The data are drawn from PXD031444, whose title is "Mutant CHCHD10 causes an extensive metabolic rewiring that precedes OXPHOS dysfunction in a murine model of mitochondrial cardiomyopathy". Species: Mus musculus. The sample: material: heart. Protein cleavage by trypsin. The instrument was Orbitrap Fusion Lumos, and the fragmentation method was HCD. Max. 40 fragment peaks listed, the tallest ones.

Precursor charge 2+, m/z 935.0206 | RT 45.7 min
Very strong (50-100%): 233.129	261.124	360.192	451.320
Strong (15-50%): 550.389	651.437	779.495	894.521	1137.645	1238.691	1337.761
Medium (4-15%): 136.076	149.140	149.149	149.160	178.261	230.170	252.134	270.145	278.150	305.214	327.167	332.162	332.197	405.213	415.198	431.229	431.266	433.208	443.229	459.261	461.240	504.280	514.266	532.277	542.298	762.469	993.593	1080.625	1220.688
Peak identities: 136.08 imm Y, 233.13 internal-PY-CO, 252.13 b3-H2O, 261.12 internal-PY, 270.15 b3, 305.21 tag ion, 332.16 internal-APY, 360.19 internal-PYV, 405.21 a4, 415.20 b4-H2O, 431.23 internal-APYV, 433.21 b4, 451.32 y1, 459.26 internal-PYVV, 504.28 a5, 514.27 b5-H2O, 532.28 b5, 550.39 y2, 651.44 y3, 762.47 y4-NH3, 779.50 y4, 894.52 y5, 993.59 y6, 1080.63 y7, 1137.65 y8, 1220.69 y9-H2O, 1238.69 y9, 1337.76 y10
Suggested sequence: TAPYVVTGSVDQTVK[TMTpro] (prob. 99%)
Modifications: a TMTpro tag on K15
Chemical formula: C77[13C]7H138N18[15N]2O27
Calculated monoisotopic mass: 1868.0216 Da
Mass error: +2.7 ppm
Explained intensity: 86%
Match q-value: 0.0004
Measured neutral mass: 1868.027 Da